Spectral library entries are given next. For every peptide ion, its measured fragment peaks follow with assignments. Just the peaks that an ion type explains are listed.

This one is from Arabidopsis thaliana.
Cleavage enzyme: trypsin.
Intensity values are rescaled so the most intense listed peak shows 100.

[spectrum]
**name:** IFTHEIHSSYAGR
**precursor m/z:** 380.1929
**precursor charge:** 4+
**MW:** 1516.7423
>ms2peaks
- 640.3030 100.00 = y6
- 303.1766 76.37 = y3
- 578.7726 59.63 = y10^2
- 175.1181 58.34 = y1
- 466.2380 55.27 = y4
- 553.2689 54.92 = y5
- 777.3602 44.83 = y7
- 386.1888 41.20 = y10^3
- 890.4422 40.93 = y8
- 239.1126 39.75 = int TH
- 232.1394 36.06 = y2
- 267.1073 35.25 = int HE
- 468.8929 29.06 = y12^3
- 389.1857 26.84 = y7^2
- 419.8667 24.09 = y11^3
- 158.0923 23.40 = y1-17
- 215.1116 22.42 = y2-17
- 233.1657 18.12 = a2
Assignment confidence: 0.99

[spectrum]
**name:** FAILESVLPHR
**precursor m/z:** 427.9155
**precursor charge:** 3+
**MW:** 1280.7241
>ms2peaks
- 409.2303 100.00 = y3
- 708.4142 43.02 = y6
- 837.4557 39.14 = y7
- 522.3144 31.88 = y4
- 191.1175 31.62 = a2
- 219.1125 25.78 = b2
- 175.1186 20.75 = y1
- 199.1802 18.60 = int IL-28
- 950.5394 13.61 = y8
- 243.1337 11.74 = int LE
- 621.3825 11.70 = y5
- 205.1187 11.66 = y3^2
- 215.1388 10.62 = int LE-28
- 227.1752 10.59 = int IL
- 392.2044 9.43 = y3-17
- 332.1967 9.09 = b3
- 157.1332 8.42 = int AI-28
- 185.1282 7.65 = int AI
- 235.1186 6.40 = int PH
- 312.1779 6.02 = y2
- 330.1657 5.34 = int LES
- 819.4455 4.95 = y7-18
- 475.7745 3.49 = y8^2
- 643.3444 3.37 = b6-18
- 261.6610 3.29 = y4^2
- 295.1511 3.23 = y2-17
- 419.2316 3.03 = y7^2
- 356.2174 2.97 = int ILE
- 391.2204 2.83 = y3-18
- 187.1075 2.78 = int SV
- 298.2124 2.69 = int AIL
- 159.1126 2.41 = int SV-28
- 199.0710 2.24 = int ES-18
- 445.2805 2.11 = b4
- 661.3544 1.78 = b6
- 354.7110 1.68 = y6^2
- 532.3124 1.67 = y9^2
- 574.3237 1.65 = b5
- 505.2887 1.63 = y4-17
- 217.0815 1.55 = int ES
- 207.1237 1.47 = int PH-28
- 691.3925 1.44 = y6-17
- 443.2480 1.39 = int ILES
Assignment confidence: 0.99

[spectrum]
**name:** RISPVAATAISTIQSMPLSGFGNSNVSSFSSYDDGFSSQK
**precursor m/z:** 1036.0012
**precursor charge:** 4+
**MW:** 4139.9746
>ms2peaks
- 425.2508 100.00 = b9-18^2
- 867.5012 74.41 = b9
- 1541.6219 54.98 = y14
- 980.5924 54.44 = b10
- 490.7995 52.25 = b10^2
- 1220.5072 51.95 = y11
- 389.7317 47.36 = b8-18^2
- 653.3201 35.94 = y6
- 883.3813 35.03 = y8
- 1281.7538 34.30 = b13
- 1150.6505 29.17 = b12-18
- 1134.4840 28.37 = y10 iso1
- 449.2343 27.69 = y4
- 768.3514 27.56 = y7
- 1454.6143 26.00 = y13
- 1133.4724 25.66 = y10
- 434.2585 24.01 = b9^2
- 1168.6691 23.86 = b12
- 796.4624 22.92 = b8
- 1367.5862 22.92 = y12
- 632.3708 22.19 = b13-18^2
- 739.9214 21.81 = b15-18^2
- 362.2024 20.31 = y3
- 1257.5483 19.49 = y24^2
- 778.4553 18.33 = b8-18
- 215.1394 18.19 = int TI
- 624.3848 16.74 = b6
- 576.3336 16.71 = b12-17^2
- 695.4119 15.39 = b7
- 147.1131 15.34 = y1
- 298.1762 15.22 = int ISP
- 257.1609 15.12 = y2-18
- 185.1290 15.05 = int AI
- 349.1495 13.68 = int SGFG
- 270.1876 12.25 = b2
- 211.1424 11.15 = int PL
Assignment confidence: 0.99

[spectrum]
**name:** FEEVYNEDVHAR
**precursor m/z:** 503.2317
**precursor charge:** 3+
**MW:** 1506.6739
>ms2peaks
- 249.1228 100.00 = a2
- 840.3944 75.10 = y7
- 1003.4559 66.35 = y8
- 175.1182 51.50 = y1
- 277.1174 50.69 = b2
- 726.3510 45.53 = y6
- 201.1228 42.71 = int EV-28
- 383.2134 40.04 = y3
- 597.3090 36.77 = y5
- 482.2821 31.10 = y4
- 406.1616 26.17 = b3
- 420.7029 20.97 = y7^2
- 229.1179 20.80 = int EV
- 246.1552 20.77 = y2
- 259.0917 19.65 = int EE
- 278.1138 18.87 = int YN
- 616.2892 15.17 = y10^2
- 354.6748 14.72 = y6-18^2
- 493.7221 13.61 = y8-17^2
- 551.7643 13.57 = y9^2
- 1102.5292 10.80 = y9
- 158.0914 9.16 = y1-17
Assignment confidence: 0.99

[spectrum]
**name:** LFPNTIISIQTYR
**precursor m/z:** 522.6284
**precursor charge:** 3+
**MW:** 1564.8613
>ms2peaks
- 767.4026 100.00 = y6
- 567.2871 85.06 = y4
- 880.4852 73.68 = y7
- 233.1642 56.64 = a2
- 313.1501 45.53 = int PNT
- 439.2291 34.55 = y3
- 295.1396 33.11 = int PNT-18
- 212.1022 28.05 = int PN
- 175.1182 23.77 = y1
- 680.3702 23.10 = y5
- 261.1591 21.69 = b2
- 573.3032 20.76 = b5
- 426.2343 17.61 = int PNTI
- 173.1278 15.70 = int IS-28
- 686.3850 15.27 = b6
- 550.2637 14.21 = y4-17
- 539.3194 13.85 = int PNTII
- 668.3737 12.49 = b6-18
- 338.1814 12.17 = y2
- 549.2761 11.72 = y4-18
- 1094.6141 11.63 = y9
- 201.1227 11.07 = int IS
- 230.1130 10.64 = int QT
- 993.5667 10.52 = y8
- 555.2947 8.71 = b5-18
- 626.3450 8.48 = int PNTIIS
- 750.3784 7.21 = y6-17
- 340.6886 7.17 = y5^2
- 545.3026 7.12 = a5
- 1208.6514 6.94 = y10
- 216.0977 5.24 = int NT
- 275.1413 5.07 = y4-18^2
- 202.1185 5.06 = int QT-28
- 644.3587 4.75 = y11-18^2
Assignment confidence: 0.99

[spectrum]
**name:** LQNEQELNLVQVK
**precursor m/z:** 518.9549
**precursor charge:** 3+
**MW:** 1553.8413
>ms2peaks
- 700.4379 100.00 = y6
- 473.3106 54.31 = y4
- 742.3405 48.01 = b6
- 586.3950 43.23 = y5
- 242.1505 25.74 = b2
- 357.2182 24.07 = y3-17
- 725.3187 22.78 = b6-17
- 374.2423 22.71 = y3
- 327.2029 22.51 = int NLV
- 613.2991 20.29 = b5
- 356.2316 20.00 = y3-18
- 813.5269 18.03 = y7
- 683.4118 17.37 = y6-17
- 246.1819 15.97 = y2
- 147.1135 15.92 = y1
- 485.2354 15.35 = b4
- 372.1528 12.94 = int QNE
- 596.2736 12.16 = b5-17
- 341.2210 11.23 = int LNL
Assignment confidence: 0.99